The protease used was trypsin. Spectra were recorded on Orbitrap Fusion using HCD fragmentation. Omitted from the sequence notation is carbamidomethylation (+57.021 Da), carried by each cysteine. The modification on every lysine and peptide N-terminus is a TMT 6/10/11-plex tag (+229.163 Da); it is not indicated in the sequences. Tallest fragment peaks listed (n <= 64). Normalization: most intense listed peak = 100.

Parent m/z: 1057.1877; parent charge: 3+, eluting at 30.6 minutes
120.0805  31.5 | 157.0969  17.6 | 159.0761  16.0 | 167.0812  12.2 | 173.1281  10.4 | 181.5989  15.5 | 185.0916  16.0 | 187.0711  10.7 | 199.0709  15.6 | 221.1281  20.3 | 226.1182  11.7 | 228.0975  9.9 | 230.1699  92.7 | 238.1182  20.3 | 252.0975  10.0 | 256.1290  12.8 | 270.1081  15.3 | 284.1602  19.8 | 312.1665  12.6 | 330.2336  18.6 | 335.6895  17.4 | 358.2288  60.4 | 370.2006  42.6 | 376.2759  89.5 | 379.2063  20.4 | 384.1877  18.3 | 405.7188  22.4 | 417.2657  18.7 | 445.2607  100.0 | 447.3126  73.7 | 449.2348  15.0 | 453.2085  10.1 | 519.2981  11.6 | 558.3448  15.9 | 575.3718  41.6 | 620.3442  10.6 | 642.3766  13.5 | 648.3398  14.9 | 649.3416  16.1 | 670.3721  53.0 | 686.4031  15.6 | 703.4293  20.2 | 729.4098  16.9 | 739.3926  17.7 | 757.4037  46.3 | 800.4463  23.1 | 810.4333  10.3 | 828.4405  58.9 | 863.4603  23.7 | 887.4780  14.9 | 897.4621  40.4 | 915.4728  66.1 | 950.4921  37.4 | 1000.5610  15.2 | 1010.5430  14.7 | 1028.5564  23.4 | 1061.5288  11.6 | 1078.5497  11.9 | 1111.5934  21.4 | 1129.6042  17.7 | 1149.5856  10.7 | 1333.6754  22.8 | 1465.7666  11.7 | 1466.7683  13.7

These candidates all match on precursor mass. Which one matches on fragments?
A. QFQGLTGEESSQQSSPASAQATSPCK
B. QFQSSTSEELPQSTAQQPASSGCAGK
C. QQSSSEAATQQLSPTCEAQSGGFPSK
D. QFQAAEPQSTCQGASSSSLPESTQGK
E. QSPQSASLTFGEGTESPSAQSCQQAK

Candidate E.

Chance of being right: 99%
Fragment ions:
y1	376.28
y2	447.31
y3	575.37
y4	703.43
y5	863.46
y6	950.49
y7	1078.55
y8	1149.59
b1	358.23
b2	445.26
b4	670.37
b5	757.40
b6	828.44
b7	915.47
b8	1028.56
b9	1129.60
y3-NH3	558.34
y4-NH3	686.40
y7-NH3	1061.53
b5-H2O	739.39
b6-H2O	810.43
b7-H2O	897.46
b8-H2O	1010.54
b9-H2O	1111.59
a1	330.23
a2	417.27
a4	642.38
a5	729.41
a6	800.45
a7	887.48
a8	1000.56
int SP-CO	157.10
int SA	159.08
int SP-H2O	167.08
int SP	185.09
int GE	187.07
int PQ	226.12
int PSA-H2O	238.12
int PSA	256.13
int PQSA	384.19
F immonium	120.08
intact tag	230.17